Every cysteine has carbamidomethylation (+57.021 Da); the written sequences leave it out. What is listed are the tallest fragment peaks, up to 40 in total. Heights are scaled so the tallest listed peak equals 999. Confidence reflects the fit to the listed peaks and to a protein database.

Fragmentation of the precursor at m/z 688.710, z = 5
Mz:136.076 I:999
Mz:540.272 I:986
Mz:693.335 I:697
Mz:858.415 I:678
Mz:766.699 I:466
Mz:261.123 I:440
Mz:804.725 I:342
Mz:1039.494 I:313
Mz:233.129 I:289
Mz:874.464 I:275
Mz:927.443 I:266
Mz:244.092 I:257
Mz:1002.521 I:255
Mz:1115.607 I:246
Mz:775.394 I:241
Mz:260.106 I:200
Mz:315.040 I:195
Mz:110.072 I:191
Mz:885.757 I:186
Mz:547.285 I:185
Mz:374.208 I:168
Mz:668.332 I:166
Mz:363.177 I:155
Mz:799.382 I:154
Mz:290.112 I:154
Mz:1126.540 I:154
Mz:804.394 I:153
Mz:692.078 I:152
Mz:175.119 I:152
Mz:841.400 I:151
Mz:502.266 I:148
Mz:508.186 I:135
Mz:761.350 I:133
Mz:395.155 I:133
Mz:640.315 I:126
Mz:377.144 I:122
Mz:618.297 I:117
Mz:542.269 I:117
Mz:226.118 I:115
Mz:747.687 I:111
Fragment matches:
- 175.119: y(1) +R
- 540.272: y(4) +PMH
- 668.332: y(5) +Q
- 799.382: y(6) +M
- 927.443: y(7) +Q
- 1126.540: y(10) +GAA
- 858.415: y(16)(2+)
- 618.297: y(17)(3+) +H
- 1039.494: y(19)(2+) +PQ
- 693.335: y(19)(3+)
- 747.687: y(20)(3+) +Y
- 766.699: y(21)(3+) +G
- 804.394: y(22)(3+) +L
- 885.757: y(24)(3+) +DQ(deam)
- 395.155: b(4)
- 290.112: b(3)-H2O
- 377.144: b(4)-H2O
- 508.186: b(5)-H2O
- 226.118: int. PQ
- 233.129: int. YP-CO
- 244.092: int. QD
- 260.106: int. MQ
- 261.123: int. YP
- 363.177: int. PQH
- 110.072: imm H
- 136.076: imm Y
- 804.725: y(22)(3+)+i
Best candidate: GSYSMMQDQ(deam)LGYPQHPGLNAHGAAQMQPMHR
Estimated confidence: 0.30
Runners-up: GSYSMMQ(deam)DQLGYPQHPGLNAHGAAQMQPMHR [0.30]; GSYSMMQDQLGYPQHPGLNAHGAAQMQPMHR picked at isotope +1 [0.25]
Species: Homo sapiens

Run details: The biological material was derived from Homo sapiens. The data were collected using HCD fragmentation.